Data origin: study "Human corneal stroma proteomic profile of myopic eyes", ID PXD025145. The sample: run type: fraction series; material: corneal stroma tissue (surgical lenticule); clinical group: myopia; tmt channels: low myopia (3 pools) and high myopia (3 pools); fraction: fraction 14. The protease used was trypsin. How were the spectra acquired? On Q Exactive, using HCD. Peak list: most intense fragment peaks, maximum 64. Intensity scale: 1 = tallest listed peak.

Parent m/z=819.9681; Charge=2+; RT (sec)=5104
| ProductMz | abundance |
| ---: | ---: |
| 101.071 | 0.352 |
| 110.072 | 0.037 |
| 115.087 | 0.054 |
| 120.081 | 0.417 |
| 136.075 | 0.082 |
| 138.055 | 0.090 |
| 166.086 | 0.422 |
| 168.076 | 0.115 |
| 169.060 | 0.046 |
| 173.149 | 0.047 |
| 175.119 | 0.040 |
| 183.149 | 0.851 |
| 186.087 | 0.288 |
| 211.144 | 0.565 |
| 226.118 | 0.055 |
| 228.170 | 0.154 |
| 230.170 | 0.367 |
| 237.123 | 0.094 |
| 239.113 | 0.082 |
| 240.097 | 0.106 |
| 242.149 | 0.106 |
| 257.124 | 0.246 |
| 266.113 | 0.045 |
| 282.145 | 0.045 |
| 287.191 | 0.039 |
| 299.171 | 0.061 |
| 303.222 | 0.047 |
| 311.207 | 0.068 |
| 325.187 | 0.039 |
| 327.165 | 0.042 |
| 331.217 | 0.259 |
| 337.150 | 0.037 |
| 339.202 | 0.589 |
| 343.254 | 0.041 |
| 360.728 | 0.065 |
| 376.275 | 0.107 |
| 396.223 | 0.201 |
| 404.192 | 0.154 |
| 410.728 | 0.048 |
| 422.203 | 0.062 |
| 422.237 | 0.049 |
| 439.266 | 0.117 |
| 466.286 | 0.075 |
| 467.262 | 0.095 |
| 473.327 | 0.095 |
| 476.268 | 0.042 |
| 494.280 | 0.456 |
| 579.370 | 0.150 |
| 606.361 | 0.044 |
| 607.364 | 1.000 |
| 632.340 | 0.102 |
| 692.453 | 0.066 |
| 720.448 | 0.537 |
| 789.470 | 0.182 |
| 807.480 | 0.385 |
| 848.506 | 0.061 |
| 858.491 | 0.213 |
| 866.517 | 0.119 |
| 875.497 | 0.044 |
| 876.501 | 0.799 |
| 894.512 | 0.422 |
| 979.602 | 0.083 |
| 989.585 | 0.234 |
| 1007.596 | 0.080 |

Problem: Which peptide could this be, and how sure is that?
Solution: (+229.16)-TYLISSIPLQGAF
Confidence: secure, 99%

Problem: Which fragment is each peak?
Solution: Q immonium at 101.07, F immonium at 120.08, Y immonium at 136.08, y1 at 166.09, internal-IP-CO at 183.15, internal-QG at 186.09, internal-IP at 211.14, whole tag at 230.17, y2 at 237.12, internal-LQ at 242.15, internal-QGA at 257.12, internal-LQG at 299.17, a1 at 303.22, b1 at 331.22, internal-PLQ at 339.20, internal-PLQG at 396.22, y4-H2O at 404.19, y4 at 422.20, a2 at 466.29, internal-PLQGA at 467.26, b2-H2O at 476.27, b2 at 494.28, a3 at 579.37, b3 at 607.36, y6 at 632.34, a4 at 692.45, b4 at 720.45, b5-H2O at 789.47, b5 at 807.48, a6 at 866.52, b6-H2O at 876.50, b6 at 894.51, a7 at 979.60, b7-H2O at 989.59, b7 at 1007.60

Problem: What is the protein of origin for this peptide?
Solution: Prolactin-inducible protein (PIP, P12273), residues 70 to 82.

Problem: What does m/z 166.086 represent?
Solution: The identity of the m/z 166.086 peak is y1: the last residue (F), charge 1+.

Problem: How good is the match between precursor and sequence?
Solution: The calculated m/z is 819.9689, so the error is -0.9 ppm.

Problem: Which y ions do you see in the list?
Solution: y1, y2, y4 and y6.